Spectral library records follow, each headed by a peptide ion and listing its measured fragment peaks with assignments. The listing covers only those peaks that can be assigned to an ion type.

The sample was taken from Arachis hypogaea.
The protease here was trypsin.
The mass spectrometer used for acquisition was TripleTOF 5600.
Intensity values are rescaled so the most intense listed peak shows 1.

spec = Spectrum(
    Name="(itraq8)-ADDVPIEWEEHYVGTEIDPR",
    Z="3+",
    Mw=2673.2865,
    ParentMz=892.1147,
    peak_list=[(110.07,0.09,"H immonium"),(136.08,0.07,"Y immonium"),(159.09,0.05,"W immonium"),(175.12,0.18,"y1"),(255.15,0.05,"y2-NH3"),(272.17,1.00,"y2"),(376.25,0.07,"b1"),(491.29,0.07,"b2"),(606.31,0.11,"b3"),(705.38,0.11,"b4"),(787.41,0.06,"y7"),(802.43,0.04,"b5"),(813.41,0.06,"b11++"),(886.48,0.06,"y8"),(915.51,0.04,"b6"),(1044.56,0.06,"b7"),(1202.06,0.17,"b18++"),(1488.69,0.06,"b10")]
)
Match probability: 99%

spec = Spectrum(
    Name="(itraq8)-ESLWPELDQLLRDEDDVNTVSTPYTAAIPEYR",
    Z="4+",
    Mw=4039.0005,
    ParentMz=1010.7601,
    peak_list=[(175.12,0.09,"y1"),(199.11,0.10,"int(TP)"),(338.18,0.22,"y2"),(434.26,0.19,"b1"),(564.28,1.00,"y4"),(606.38,0.11,"a3"),(634.37,0.40,"b3"),(677.36,0.18,"y5"),(748.40,0.27,"y6"),(819.43,0.27,"y7"),(820.46,0.18,"b4"),(920.49,0.23,"y8"),(1046.54,0.09,"b6"),(1072.54,0.12,"b15++"),(1083.54,0.09,"y9"),(1179.59,0.15,"b17++"),(1180.61,0.73,"y10"),(1236.64,0.22,"b18++"),(1336.68,0.13,"b20++"),(1368.66,0.13,"y12"),(2259.14,0.33,"b16"),(2555.27,0.17,"b19-H2O")]
)
Match probability: 99%

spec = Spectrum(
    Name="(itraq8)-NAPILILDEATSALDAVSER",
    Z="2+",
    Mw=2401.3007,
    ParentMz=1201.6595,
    peak_list=[(282.18,0.13,"int(API)"),(419.25,0.97,"b1"),(462.30,0.19,"a2"),(490.26,0.10,"y4"),(490.29,1.00,"b2"),(561.29,0.40,"y5"),(672.43,0.11,"a4"),(676.34,0.14,"y6"),(700.42,0.17,"b4"),(813.51,0.18,"b5"),(860.45,0.09,"y8"),(926.58,0.36,"b6"),(947.47,0.10,"y9"),(1119.55,0.22,"y11"),(1154.69,0.14,"b8"),(1192.65,0.13,"precursor-H2O++"),(1193.12,0.26,"precursor-NH3++"),(1230.62,0.08,"y12-H2O"),(1248.62,0.27,"y12"),(1363.61,0.16,"y13")]
)
Match probability: 99%

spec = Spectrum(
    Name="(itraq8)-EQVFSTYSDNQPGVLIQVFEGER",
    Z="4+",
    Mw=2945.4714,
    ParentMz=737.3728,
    peak_list=[(136.07,0.92,"Y immonium"),(175.12,0.45,"y1"),(367.23,0.16,"int(PGVL)"),(434.26,0.51,"b1"),(490.22,0.36,"y4"),(562.30,0.77,"b2"),(620.27,0.20,"y5-NH3"),(637.31,0.42,"y5"),(661.38,1.00,"b3"),(847.41,0.13,"y7-NH3"),(864.42,0.29,"y7"),(877.47,0.15,"b5-H2O"),(895.48,0.15,"b5"),(977.51,0.42,"y8"),(1090.59,0.29,"y9"),(1246.63,0.13,"b8"),(1343.73,0.25,"y12")]
)
Match probability: 99%